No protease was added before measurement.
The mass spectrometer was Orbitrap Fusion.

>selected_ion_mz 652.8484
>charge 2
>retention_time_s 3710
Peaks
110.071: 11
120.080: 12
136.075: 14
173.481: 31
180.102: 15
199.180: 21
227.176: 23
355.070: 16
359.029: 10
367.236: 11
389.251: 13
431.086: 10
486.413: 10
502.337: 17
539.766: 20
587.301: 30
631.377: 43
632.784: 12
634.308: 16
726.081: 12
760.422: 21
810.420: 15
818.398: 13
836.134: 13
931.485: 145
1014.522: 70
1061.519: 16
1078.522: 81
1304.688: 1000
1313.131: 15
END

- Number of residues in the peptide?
  11 residues in total.

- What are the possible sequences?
  ILM(+15.99)GNEELTRL (near certain)

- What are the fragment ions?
  a2 = 199.180 | b2 = 227.176 | b4-CH4SO = 367.236 | y3 = 389.251 | y4 = 502.337 | y9^2 = 539.766 | b10^2 = 587.301 | y5 = 631.377 | y6 = 760.422 | y8 = 931.485 | y9-CH4SO = 1014.522 | y9 = 1078.522 | p = 1304.688

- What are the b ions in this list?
  b2 and b10.

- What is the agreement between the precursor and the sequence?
  theoretical_mz=652.8476; error=+1.3 ppm.